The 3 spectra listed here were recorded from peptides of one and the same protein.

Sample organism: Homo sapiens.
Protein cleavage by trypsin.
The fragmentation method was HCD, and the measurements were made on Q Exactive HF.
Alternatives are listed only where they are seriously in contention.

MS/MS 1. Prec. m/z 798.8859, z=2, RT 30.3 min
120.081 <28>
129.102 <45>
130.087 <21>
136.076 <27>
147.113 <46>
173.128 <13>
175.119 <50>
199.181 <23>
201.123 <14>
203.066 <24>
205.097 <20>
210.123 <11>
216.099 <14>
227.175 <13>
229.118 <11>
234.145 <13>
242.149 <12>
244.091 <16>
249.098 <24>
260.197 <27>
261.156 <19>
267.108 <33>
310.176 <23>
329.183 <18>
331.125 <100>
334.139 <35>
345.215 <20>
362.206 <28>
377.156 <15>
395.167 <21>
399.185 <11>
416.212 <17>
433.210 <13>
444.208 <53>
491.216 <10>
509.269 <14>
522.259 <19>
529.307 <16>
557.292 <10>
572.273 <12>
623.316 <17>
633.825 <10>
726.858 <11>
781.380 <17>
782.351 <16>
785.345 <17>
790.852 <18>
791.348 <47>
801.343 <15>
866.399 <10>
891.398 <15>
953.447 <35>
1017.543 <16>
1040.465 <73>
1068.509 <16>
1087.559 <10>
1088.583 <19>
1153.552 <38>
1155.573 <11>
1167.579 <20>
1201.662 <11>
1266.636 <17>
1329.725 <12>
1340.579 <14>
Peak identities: 147.11 -> y1 +K, 261.16 -> y2 +N, 362.21 -> y3 +T, 509.27 -> y4 +F, 623.32 -> y5 +N, 866.40 -> y7 +NE, 1040.47 -> y9 +SS, 1153.55 -> y10 +L, 1266.64 -> y11 +L, 633.83 -> y11^2+, 203.07 -> b2 +SD, 331.13 -> b3 +Q, 444.21 -> b4 +L, 557.29 -> b5 +L, 129.10 -> y1-18, 130.09 -> y1-17, 416.21 -> a4, 120.08 -> immonium F
Best match: SDQLLSSNENFTNK
Certainty: 0.90
Runners-up: none close

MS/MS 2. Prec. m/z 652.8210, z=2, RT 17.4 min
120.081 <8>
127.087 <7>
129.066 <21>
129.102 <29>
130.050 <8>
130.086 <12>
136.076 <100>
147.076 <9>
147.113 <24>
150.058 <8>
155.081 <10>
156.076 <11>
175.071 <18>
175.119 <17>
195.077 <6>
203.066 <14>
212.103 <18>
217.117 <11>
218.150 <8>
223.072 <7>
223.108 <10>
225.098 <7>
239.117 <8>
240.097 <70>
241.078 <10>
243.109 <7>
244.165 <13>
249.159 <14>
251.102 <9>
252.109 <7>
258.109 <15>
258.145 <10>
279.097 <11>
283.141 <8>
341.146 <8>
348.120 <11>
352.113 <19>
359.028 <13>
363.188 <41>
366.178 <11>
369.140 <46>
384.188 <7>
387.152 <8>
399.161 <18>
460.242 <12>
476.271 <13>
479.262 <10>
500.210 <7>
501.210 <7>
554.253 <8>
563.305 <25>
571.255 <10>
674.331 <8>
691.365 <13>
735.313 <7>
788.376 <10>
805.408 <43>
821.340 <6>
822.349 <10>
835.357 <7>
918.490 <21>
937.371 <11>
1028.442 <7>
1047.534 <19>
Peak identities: 147.11 -> y1 +K, 363.19 -> y3 +SE, 476.27 -> y4 +I, 563.31 -> y5 +S, 691.37 -> y6 +Q, 805.41 -> y7 +N, 918.49 -> y8 +L, 1047.53 -> y9 +E, 258.11 -> b2 +EQ, 387.15 -> b3 +E, 129.10 -> y1-18, 130.09 -> y1-17, 258.15 -> y2-18, 674.33 -> y6-17, 788.38 -> y7-17, 240.10 -> b2-18, 369.14 -> b3-18
Best match: EQELNQSISEK
Certainty: 0.99
Runners-up: none close

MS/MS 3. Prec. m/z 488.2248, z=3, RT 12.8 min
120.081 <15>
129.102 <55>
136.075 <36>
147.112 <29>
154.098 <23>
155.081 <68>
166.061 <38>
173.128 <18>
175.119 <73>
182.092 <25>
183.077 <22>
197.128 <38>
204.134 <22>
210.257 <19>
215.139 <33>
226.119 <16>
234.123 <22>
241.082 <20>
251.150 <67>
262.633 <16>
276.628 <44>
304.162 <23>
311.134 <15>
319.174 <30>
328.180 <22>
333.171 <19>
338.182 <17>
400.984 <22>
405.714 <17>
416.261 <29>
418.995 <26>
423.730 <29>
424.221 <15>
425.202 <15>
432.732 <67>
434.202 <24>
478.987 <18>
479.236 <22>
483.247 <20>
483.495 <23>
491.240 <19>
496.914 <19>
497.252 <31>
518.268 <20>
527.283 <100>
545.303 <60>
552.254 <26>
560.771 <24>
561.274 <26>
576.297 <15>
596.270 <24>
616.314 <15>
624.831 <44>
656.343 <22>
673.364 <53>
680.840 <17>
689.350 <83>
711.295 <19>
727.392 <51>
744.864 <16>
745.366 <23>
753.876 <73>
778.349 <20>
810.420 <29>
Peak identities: 175.12 -> y1 +R, 304.16 -> y2 +E, 596.27 -> y4 +YE, 711.30 -> y5 +D, 552.25 -> b4, 276.63 -> b4^2+, 333.17 -> b5^2+ +L, 434.20 -> b7^2+ +SD, 425.20 -> b7-18^2+, 136.08 -> immonium Y
Best match: HREELSDYEER
Certainty: 0.99
Runners-up: none close

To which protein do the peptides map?
Thyroid receptor-interacting protein 11 (TRIP11, Q15643).